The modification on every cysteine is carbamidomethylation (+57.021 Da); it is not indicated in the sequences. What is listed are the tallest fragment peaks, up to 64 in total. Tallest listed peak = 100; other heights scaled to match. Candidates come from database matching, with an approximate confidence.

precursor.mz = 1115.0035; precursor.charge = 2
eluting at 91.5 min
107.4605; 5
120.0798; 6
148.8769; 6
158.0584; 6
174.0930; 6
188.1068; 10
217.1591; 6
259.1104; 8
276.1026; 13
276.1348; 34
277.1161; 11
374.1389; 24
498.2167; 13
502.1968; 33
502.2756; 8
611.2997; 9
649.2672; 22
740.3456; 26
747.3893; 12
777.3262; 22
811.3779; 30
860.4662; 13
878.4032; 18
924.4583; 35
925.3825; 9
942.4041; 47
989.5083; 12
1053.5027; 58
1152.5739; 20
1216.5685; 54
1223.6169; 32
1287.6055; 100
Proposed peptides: {"AM[Oxidation]AAHLEALEYAPEM[Oxidation]QFQF": "very likely"}
Elemental formula: C100H145N23O31S2; Calculated monoisotopic mass: 2227.9918 Da; Intensity explained: 86%; Backbone bonds with an ion: 8 of 18; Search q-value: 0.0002; From protein: cytochrome-b5 reductase (KIW84_032865, A0A9D4XYP2); Location: 260-278; Neutral mass: 2227.992 Da; Order not shown by the fragments: A1-H5, P13-F19
Labelled peaks:
107.4605; 5 [?]
120.0798; 6 [immonium F]
148.8769; 6 [?]
158.0584; 6 [?]
174.0930; 6 [?]
188.1068; 10 [?]
217.1591; 6 [?]
259.1104; 8 [?]
276.1026; 13 [int. M[Oxidation]Q]
276.1348; 34 [y2-H2O]
277.1161; 11 [y2-NH3]
374.1389; 24 [int. PEM[Oxidation]]
498.2167; 13 [b5]
502.1968; 33 [int. PEM[Oxidation]Q]
502.2756; 8 [?]
611.2997; 9 [b6]
649.2672; 22 [int. PEM[Oxidation]QF]
740.3456; 26 [b7]
747.3893; 12 [?]
777.3262; 22 [int. PEM[Oxidation]QFQ]
811.3779; 30 [b8]
860.4662; 13 [b9-CH4SO]
878.4032; 18 [y7-CH4SO]
924.4583; 35 [b9]
925.3825; 9 [y7-NH3]
942.4041; 47 [y7]
989.5083; 12 [b10-CH4SO]
1053.5027; 58 [b10]
1152.5739; 20 [b11-CH4SO]
1216.5685; 54 [b11]
1223.6169; 32 [?]
1287.6055; 100 [b12]

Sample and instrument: Organism of origin: Lathyrus oleraceus. Experimental condition: material: chloroplast membrane fraction; extract: sucrose gradient membrane fraction, in-gel tryptic digest. The digesting enzyme was trypsin. The instrument was Orbitrap Eclipse.